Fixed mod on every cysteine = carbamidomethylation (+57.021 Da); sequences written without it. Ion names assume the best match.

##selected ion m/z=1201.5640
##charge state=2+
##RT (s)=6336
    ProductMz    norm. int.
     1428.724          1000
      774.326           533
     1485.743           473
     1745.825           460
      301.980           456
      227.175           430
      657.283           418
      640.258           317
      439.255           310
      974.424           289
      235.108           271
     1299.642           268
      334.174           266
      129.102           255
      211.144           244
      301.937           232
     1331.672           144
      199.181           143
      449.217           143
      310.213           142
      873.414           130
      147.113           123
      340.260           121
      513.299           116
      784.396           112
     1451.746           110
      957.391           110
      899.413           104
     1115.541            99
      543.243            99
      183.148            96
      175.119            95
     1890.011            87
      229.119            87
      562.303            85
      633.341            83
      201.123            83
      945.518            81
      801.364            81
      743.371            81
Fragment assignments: y1-H2O (129.102), y1 (147.113), a2 (201.123), b2 (229.119), y4 (449.217), b5 (543.243), y5 (562.303), y6 (633.341), b6-NH3 (640.258), b6 (657.283), y14^2 (743.371), b9-NH3 (957.391), b9 (974.424), y12 (1331.672), y13 (1428.724), y14 (1485.743)
Possible peptides:
1. LDANENPYGPPPEVFEALGNMK 0.90
PTMs: none | Elemental formula: C107H160N26O35S | Precursor mass error: -5.2 ppm | Matched intensity: 43% | Cleavages seen: 10 of 21 | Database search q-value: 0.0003 | Order not fixed by the main ion series: L1-D2, A3-E5, P7-Y8, P11-E16, G19-M21

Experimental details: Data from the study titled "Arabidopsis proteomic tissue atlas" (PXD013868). Organism of origin: Arabidopsis thaliana. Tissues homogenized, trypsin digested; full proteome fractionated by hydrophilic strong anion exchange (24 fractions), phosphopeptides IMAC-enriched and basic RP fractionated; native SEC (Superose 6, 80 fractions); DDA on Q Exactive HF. The sample: strain: Columbia-0; genotype: wild type. Proteins were cut into peptides with trypsin. For these measurements the instrument was Q Exactive HF and fragmentation was done by HCD.